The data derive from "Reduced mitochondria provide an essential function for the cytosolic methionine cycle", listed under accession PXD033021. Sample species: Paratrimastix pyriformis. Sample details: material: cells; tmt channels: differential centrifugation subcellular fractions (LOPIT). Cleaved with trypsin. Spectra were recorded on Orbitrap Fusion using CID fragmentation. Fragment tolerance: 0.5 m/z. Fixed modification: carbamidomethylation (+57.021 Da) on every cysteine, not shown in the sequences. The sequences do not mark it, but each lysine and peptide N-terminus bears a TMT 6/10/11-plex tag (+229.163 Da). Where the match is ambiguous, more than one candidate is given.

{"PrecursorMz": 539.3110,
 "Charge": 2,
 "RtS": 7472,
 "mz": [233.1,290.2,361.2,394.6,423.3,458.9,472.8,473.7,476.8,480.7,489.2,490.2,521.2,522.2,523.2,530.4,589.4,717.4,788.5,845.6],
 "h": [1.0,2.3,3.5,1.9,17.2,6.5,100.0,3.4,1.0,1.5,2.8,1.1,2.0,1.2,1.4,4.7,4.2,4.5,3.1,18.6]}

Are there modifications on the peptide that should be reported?
None to report.

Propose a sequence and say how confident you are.
FLVQAGVD (near certain)

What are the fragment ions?
233.1: y(2); 290.2: y(3); 361.2: y(4); 489.2: y(5); 589.4: b(3); 717.4: b(4); 788.5: b(5); 845.6: b(6); 530.4: precursor-H2O++

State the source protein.
TmcB/TmcC TPR repeats domain-containing protein (PAPYR_5647, A0ABQ8UHF3), residues 2251 to 2258.